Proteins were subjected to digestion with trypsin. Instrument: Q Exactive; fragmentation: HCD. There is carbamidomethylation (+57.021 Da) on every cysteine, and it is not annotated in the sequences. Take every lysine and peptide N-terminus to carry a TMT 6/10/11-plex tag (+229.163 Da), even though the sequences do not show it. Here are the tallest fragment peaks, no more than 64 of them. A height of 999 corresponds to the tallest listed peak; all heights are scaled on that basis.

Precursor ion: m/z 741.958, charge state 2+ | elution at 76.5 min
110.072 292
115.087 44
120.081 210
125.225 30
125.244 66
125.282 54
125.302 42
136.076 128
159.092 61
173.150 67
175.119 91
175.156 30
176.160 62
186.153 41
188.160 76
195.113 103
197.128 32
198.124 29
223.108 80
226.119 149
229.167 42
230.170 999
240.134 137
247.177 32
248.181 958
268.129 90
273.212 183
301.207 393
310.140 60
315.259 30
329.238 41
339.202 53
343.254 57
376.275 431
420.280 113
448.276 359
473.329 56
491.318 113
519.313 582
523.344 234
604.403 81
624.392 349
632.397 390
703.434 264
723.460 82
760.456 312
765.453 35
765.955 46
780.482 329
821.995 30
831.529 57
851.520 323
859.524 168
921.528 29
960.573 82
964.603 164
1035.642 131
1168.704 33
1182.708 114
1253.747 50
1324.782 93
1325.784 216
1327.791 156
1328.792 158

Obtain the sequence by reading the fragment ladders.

The precursor at m/z 741.958, charge 2+, has a neutral mass of 1481.901 Da.

Reading the y ions from the C-terminus, with water plus a proton (19.018) as the start:
y1 376.275: +357.257 = K(+229.16)
y2 523.344: +147.069 = F
y3 624.392: +101.048 = T
y4 723.460: +99.068 = V
y5 780.482: +57.022 = G
y6 851.520: +71.038 = A
y7 964.603: +113.083 = L/I
y8 1035.642: +71.039 = A
y9 1182.708: +147.066 = F
Difference between MH+ and the last y ion: 300.20 = A with the terminal +229.16

b ladder as read from the N-terminus, with a proton (1.007) as the base:
b1 301.207: +300.200 = A with the terminal +229.16
b2 448.276: +147.069 = F
b3 519.313: +71.037 = A
b4 632.397: +113.084 = L/I
b5 703.434: +71.037 = A
b6 760.456: +57.022 = G
b7 859.524: +99.068 = V
b8 960.573: +101.049 = T
The last b ion falls 504.33 short of MH+ minus water, which corresponds to possibly F + K(+229.16)

AFALAGVTFK matches; calculated mass 1481.901 Da. Note that the steps do not separate L from I.

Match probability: 0.99
Fragment assignments:
376.275: y1
523.344: y2
624.392: y3
723.460: y4
780.482: y5
851.520: y6
964.603: y7
1035.642: y8
1182.708: y9
301.207: b1
448.276: b2
519.313: b3
632.397: b4
703.434: b5
760.456: b6
859.524: b7
960.573: b8
273.212: a1
420.280: a2
491.318: a3
604.403: a4
831.529: a7
120.081: immonium F
230.170: tag ion